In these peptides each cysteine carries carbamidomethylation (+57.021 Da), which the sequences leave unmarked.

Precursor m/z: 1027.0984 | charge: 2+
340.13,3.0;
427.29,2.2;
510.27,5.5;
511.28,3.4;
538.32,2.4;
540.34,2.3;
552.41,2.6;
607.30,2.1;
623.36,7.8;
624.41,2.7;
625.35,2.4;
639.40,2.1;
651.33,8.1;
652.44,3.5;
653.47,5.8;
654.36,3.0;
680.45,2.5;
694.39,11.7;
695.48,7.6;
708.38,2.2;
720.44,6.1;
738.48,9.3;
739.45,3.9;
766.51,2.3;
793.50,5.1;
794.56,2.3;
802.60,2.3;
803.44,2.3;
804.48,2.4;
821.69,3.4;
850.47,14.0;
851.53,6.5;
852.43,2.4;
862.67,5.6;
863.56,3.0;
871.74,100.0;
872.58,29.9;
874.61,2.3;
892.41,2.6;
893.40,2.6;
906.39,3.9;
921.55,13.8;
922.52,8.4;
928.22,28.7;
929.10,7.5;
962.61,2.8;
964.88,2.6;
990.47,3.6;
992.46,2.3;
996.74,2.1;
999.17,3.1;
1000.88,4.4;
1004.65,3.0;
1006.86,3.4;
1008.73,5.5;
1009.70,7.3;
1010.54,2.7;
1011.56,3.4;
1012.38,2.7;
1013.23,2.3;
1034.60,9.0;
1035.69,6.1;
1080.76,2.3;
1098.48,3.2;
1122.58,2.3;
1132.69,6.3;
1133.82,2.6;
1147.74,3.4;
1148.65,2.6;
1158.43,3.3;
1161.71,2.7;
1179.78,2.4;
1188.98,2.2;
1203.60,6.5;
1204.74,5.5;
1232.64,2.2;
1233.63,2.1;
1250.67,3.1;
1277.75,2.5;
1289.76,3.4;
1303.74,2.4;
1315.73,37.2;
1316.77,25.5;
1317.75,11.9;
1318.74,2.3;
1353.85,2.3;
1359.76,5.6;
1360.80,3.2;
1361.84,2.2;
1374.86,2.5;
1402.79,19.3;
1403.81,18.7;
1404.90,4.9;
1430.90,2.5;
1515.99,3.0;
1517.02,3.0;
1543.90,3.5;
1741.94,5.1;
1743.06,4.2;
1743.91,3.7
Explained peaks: [(510.27, "y4"), (623.36, "y5"), (694.39, "y6"), (793.50, "y7"), (850.47, "y8"), (921.55, "y9"), (1034.60, "y10"), (1147.74, "y11"), (1315.73, "y13"), (1402.79, "y14"), (1741.94, "y17"), (871.74, "y17²⁺"), (928.22, "y18²⁺"), (538.32, "b5"), (651.33, "b6"), (738.48, "b7"), (1132.69, "b11"), (1359.76, "b14"), (1430.90, "b15"), (1543.90, "b16"), (720.44, "b7-H2O"), (624.41, "y5+i"), (652.44, "b6+i"), (739.45, "b7+i"), (794.56, "y7+i"), (851.53, "y8+i"), (922.52, "y9+i"), (1035.69, "y10+i"), (1133.82, "b11+i"), (1148.65, "y11+i"), (1316.77, "y13+i"), (1360.80, "b14+i"), (1403.81, "y14+i"), (1743.06, "y17+i")]
Rank 1: VVLPELSPALIAGVALSFTR
Assignment confidence: confident, 99%
Modified residues: none
Formula: C96H161N23O26
Precursor mass error: -7.8 ppm
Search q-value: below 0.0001
Order not shown by the fragments: P4-E5, P8-A9, S17-R20

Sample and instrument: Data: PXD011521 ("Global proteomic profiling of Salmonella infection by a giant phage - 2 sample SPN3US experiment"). The protease used was trypsin. Data were collected on LTQ Orbitrap Velos. The fragment scans are low resolution (about ±0.5 m/z).